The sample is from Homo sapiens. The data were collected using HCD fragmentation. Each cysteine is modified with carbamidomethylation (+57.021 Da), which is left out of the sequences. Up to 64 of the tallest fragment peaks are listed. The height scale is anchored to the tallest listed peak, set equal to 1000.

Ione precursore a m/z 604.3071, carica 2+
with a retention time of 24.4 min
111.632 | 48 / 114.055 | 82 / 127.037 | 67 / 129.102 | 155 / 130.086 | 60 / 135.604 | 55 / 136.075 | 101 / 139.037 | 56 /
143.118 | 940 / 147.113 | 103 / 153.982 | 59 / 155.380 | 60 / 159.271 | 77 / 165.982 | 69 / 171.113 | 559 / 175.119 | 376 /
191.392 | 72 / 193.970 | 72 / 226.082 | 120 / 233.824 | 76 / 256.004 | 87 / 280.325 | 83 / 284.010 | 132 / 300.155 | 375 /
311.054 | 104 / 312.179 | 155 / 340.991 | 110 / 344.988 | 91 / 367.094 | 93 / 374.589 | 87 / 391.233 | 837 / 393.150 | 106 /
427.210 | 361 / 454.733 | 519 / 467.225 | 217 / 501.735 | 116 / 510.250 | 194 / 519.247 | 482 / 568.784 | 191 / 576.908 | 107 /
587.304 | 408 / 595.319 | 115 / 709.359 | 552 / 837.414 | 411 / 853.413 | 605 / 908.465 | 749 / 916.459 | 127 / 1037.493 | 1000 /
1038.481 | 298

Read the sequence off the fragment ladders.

With a charge of 2+, the precursor at m/z 604.3071 amounts to 1206.600 Da as a neutral molecule.

y ions: C-terminus first, starting mass water plus a proton (19.018):
y1 175.119: +156.101 = R
y3 467.225: +292.106 = tentatively E + Y, order unknown
y4 595.319: +128.094 = K
y5 709.359: +114.040 = N
y6 837.414: +128.055 = Q
y7 908.465: +71.051 = A
y8 1037.493: +129.028 = E
Last y ion to whole peptide (MH+): 170.11 = tentatively A + V, or G + L/I, order unknown

b-ion ladder, read starting at the N-terminus, from a single proton (1.007):
b2 171.113: +170.106 = tentatively A + V, or G + L/I, order unknown
b3 300.155: +129.042 = E

These singly charged ions give only part of the sequence: {170.106}EAQNK{292.106}R.

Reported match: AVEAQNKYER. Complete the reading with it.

170.106: AV, 170.106 by calculation
292.106: YE, 292.106 by calculation
Its calculated mass is 1206.599 Da, and the precursor gives 1206.600.

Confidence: 0.99
Fragment annotation: 136.075 imm Y; 143.118 a2; 171.113 b2; 175.119 y1; 300.155 b3; 454.733 y7++; 467.225 y3; 510.250 y8-H2O++; 519.247 y8++; 568.784 y9++; 595.319 y4; 709.359 y5; 837.414 y6; 908.465 y7; 1037.493 y8